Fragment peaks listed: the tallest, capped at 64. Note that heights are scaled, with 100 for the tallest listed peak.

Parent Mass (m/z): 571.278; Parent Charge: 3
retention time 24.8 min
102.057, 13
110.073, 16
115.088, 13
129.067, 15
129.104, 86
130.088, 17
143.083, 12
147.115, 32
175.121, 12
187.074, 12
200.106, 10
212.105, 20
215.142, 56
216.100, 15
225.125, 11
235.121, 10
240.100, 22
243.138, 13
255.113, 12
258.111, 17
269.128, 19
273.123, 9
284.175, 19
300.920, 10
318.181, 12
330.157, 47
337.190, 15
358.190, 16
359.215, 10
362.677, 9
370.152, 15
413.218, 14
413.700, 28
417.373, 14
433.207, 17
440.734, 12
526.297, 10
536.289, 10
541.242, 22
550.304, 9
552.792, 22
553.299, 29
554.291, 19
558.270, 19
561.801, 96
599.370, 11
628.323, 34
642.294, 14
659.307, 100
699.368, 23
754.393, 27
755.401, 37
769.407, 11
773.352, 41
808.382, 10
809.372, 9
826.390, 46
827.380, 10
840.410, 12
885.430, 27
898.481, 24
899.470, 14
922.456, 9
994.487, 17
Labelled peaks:
  102.057 immonium E
  129.104 y1-18
  130.088 y1-17
  147.115 y1
  269.128 internal-PNG
  318.181 y3
  330.157 y6^2+
  413.700 b8^2+
  433.207 y4
  541.242 b5-17
  558.270 b5
  659.307 y6
  773.352 y7
  808.382 b8-18
  826.390 b8
  922.456 b9-17
Suggested sequence: KSNNNPNGLNPEDNGK (prob. 0.90)
Modified residues: none
Monoisotopic mass: 1710.7921 Da
Explained intensity: 37%
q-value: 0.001
Precursor neutral mass: 1710.812 Da
Stretches of unproven order: K1-N5, P6-G8, P11-E12, N14-G15

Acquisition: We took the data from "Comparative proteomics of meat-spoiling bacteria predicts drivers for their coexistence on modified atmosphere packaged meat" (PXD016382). Recorded for this sample: material: bacterial cells; medium: meat simulation medium; time: exponential growth phase. Digestion: trypsin. Note that the data were acquired on Q Exactive HF-X with HCD fragmentation.